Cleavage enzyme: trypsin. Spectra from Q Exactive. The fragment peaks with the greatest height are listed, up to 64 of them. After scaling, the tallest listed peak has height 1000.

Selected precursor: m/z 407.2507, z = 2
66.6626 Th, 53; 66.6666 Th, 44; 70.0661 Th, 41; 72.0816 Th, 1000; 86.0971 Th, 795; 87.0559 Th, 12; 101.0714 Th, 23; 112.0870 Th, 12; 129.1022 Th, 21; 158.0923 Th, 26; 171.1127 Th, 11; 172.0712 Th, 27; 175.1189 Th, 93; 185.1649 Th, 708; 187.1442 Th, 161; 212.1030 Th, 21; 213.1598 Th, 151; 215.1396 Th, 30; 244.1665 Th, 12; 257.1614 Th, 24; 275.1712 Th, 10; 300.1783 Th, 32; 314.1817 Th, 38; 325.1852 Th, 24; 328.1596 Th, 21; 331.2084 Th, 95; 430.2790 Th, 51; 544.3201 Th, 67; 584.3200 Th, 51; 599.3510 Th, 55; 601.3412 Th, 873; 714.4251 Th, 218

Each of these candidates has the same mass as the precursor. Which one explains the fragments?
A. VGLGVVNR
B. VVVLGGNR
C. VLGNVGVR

(C)
Matching the b and y ions to the spectrum gives 3 for A, 2 for B and 7 for C.

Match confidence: 0.99
Ions assigned:
V immonium: 72.0816
L/I immonium: 86.0971
N immonium: 87.0559
R-NH3 immonium: 112.0870
y(1)-NH3: 158.0923
internal-LG: 171.1127
internal-GN: 172.0712
y(1): 175.1189
a(2): 185.1649
b(2): 213.1598
y(2)-NH3: 257.1614
y(3)-NH3: 314.1817
internal-GNVG: 328.1596
y(3): 331.2084
y(4): 430.2790
y(5): 544.3201
y(6)-NH3: 584.3200
y(6): 601.3412
y(7): 714.4251